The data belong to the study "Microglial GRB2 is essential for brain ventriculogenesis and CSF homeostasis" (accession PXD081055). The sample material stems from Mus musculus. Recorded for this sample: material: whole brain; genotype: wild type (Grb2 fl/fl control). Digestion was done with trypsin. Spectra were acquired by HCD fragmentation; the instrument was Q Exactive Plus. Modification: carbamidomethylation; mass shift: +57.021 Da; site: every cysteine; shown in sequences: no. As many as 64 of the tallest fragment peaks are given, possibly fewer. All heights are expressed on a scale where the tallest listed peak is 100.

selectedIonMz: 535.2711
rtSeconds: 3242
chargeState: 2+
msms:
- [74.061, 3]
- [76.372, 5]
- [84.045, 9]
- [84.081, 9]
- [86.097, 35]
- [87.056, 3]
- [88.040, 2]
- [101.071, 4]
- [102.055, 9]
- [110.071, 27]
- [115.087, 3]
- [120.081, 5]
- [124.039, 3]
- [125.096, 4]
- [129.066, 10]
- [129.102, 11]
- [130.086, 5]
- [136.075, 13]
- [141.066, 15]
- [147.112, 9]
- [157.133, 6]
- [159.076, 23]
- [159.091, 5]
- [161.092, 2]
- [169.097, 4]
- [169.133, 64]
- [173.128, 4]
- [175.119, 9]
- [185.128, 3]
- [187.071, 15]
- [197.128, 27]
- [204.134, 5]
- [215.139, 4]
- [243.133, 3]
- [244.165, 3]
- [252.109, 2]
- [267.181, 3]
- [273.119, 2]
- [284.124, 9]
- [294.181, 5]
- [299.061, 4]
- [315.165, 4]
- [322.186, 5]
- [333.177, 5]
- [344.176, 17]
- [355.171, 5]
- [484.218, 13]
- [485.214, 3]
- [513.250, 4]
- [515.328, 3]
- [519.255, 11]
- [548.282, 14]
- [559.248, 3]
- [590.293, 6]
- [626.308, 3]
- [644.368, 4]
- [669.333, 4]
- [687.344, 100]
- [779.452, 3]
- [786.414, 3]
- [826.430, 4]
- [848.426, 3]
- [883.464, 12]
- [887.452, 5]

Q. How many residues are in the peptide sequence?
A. 10 amino acid residues.

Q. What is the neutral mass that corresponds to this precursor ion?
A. (m/z − 1.00728) × 2 = 1068.528 Da.

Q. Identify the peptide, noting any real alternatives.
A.
1. GEPVPAWEGK - firm

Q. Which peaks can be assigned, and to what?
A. 84.05 immonium E-18; 84.08 immonium K-17; 102.06 immonium E; 129.10 y(1)-18; 130.09 y(1)-17; 147.11 y(1); 159.08 a(2); 159.09 immonium W; 187.07 b(2); 204.13 y(2); 284.12 b(3); 294.18 int(PVP); 315.17 y(3)-18; 333.18 y(3); 344.18 y(6)^2; 484.22 int(PAWE); 519.26 y(4); 590.29 y(5); 669.33 y(6)-18; 687.34 y(6); 786.41 y(7); 883.46 y(8)